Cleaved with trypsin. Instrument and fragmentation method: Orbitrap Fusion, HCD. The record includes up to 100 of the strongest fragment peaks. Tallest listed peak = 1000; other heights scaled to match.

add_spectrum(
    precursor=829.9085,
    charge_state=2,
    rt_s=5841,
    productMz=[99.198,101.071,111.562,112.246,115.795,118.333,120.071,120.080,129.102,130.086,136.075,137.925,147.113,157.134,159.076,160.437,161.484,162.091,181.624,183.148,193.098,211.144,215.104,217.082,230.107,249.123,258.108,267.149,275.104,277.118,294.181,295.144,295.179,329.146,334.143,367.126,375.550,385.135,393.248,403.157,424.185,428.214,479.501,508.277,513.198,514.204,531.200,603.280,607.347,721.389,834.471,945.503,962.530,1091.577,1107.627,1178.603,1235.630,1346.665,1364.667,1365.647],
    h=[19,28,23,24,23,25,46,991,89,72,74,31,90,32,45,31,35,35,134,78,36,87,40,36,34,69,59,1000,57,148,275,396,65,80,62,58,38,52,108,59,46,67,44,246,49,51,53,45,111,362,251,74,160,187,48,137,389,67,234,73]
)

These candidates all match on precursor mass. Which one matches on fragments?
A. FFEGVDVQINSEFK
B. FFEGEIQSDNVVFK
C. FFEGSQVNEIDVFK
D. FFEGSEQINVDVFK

D, that is, FFEGSEQINVDVFK. Matches among the b and y ions: 8 for A, 10 for B, 11 for C and 15 for D.

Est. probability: 99%
Annotation:
m/z 147.113: y1
m/z 294.181: y2
m/z 393.248: y3
m/z 508.277: y4
m/z 607.347: y5
m/z 721.389: y6
m/z 834.471: y7
m/z 962.530: y8
m/z 1091.577: y9
m/z 1178.603: y10
m/z 1235.630: y11
m/z 1364.667: y12
m/z 295.144: b2
m/z 424.185: b3
m/z 1365.647: b12
m/z 129.102: y1-H2O
m/z 130.086: y1-NH3
m/z 945.503: y8-NH3
m/z 1346.665: y12-H2O
m/z 267.149: a2
m/z 215.104: int VD
m/z 217.082: int SE
m/z 249.123: int FE-CO
m/z 258.108: int EQ
m/z 277.118: int FE
m/z 329.146: int NVD
m/z 428.214: int NVDV
m/z 101.071: Q immonium
m/z 120.080: F immonium